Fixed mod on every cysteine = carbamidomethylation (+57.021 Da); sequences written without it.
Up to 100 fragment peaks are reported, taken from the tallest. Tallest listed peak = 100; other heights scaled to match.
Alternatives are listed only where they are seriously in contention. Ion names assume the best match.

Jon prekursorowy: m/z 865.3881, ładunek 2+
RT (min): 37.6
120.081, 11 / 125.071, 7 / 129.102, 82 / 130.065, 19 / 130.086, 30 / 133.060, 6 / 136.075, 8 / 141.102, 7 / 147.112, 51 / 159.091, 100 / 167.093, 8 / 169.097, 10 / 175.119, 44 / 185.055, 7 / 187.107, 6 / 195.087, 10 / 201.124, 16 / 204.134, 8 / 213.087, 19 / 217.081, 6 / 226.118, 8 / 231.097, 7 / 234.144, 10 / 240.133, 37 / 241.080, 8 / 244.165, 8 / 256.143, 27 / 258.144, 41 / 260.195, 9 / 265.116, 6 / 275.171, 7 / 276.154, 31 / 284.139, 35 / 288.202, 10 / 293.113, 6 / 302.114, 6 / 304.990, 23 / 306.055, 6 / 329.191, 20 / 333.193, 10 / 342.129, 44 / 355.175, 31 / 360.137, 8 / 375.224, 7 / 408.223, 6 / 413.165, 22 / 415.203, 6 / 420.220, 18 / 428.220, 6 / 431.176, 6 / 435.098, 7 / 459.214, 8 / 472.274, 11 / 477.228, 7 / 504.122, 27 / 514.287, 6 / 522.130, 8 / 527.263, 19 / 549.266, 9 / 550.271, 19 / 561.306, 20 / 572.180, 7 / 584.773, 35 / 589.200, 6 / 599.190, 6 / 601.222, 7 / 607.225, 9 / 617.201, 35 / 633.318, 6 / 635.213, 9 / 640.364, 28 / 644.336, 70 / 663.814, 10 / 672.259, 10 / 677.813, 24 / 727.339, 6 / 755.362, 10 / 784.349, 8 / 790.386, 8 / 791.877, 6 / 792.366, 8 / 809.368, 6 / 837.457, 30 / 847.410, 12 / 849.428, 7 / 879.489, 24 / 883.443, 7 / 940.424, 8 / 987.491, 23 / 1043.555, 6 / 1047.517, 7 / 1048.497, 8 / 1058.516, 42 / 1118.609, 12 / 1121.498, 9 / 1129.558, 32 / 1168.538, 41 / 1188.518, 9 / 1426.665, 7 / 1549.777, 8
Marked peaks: y1 147.11, y2 204.13, y3 275.17, y7 644.34, y10 987.49, y11 1058.52, y12 1129.56, b5 601.22, b6 672.26, y1-H2O 129.10, y1-NH3 130.09, y2-NH3 187.11, y3-NH3 258.14, y5-NH3 459.21, y8-NH3 755.36, b2-H2O 185.06, internal PWA 355.18, imm W 159.09
Top candidate: N(deam)SDPWAASQQPASNAGK
Estimated confidence: 90%
Modifications: deamidation on N1; Formula: C72H108N22O28; Matched intensity: 34%; Protein match: Epsin-2 (Epn2, Q8CHU3); Residues whose order the peaks leave open: N1-W5, S8-Q10, P11-N14

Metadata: Sample from Mus musculus. The sample: material: male germ cells; fraction: fraction 1. The protein sample was treated with trypsin for digestion. Setup: Q Exactive HF, HCD.